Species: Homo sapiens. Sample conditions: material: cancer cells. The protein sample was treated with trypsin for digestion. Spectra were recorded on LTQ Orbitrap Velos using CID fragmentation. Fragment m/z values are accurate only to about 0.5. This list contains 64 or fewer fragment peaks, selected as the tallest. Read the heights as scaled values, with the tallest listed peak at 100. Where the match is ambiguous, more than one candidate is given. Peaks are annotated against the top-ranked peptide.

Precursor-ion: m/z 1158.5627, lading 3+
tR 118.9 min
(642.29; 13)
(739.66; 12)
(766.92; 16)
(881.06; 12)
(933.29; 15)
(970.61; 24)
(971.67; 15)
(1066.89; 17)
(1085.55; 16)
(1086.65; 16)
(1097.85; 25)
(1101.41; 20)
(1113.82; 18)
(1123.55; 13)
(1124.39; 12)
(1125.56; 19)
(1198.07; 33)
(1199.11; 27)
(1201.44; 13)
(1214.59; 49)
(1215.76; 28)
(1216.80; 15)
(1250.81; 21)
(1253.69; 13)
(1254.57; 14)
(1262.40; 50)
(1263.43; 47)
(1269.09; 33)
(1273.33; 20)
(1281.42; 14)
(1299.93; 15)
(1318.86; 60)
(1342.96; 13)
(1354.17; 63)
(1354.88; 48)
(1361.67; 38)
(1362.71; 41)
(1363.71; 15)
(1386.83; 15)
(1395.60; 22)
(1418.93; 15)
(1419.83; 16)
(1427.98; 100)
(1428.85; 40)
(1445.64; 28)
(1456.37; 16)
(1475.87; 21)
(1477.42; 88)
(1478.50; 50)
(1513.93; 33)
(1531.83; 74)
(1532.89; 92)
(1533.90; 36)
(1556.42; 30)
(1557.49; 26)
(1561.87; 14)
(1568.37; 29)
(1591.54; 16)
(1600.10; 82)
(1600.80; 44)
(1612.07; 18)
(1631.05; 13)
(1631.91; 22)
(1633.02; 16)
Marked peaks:
m/z 642.29: y6
m/z 970.61: y9 +TNL
m/z 1085.55: y10 +D
m/z 1214.59: y11 +E
m/z 1361.67: y12 +F
m/z 1531.83: y14 +GL
m/z 1631.05: y15 +V
m/z 1097.85: y20++
m/z 1198.07: y22++ +EA
m/z 1262.40: y23++ +Q[+0.9840]
m/z 1318.86: y24++ +L
m/z 1354.17: y25++ +A
m/z 1427.98: y26++ +M[+15.9949]
m/z 1477.42: y27++ +V
m/z 1556.42: y29++ +SA
m/z 1600.10: y30++ +S
m/z 971.67: y9 isotope
m/z 1215.76: y11 isotope
m/z 1362.71: y12 isotope
Candidate: FQSSAVM[+15.9949]ALQ[+0.9840]EASEAYLVGLFEDTNLCAIHAK, 0.30; or FQSSAVM[+15.9949]ALQEASEAYLVGLFEDTN[+0.9840]LCAIHAK, 0.20
Observed mass: 3472.666 Da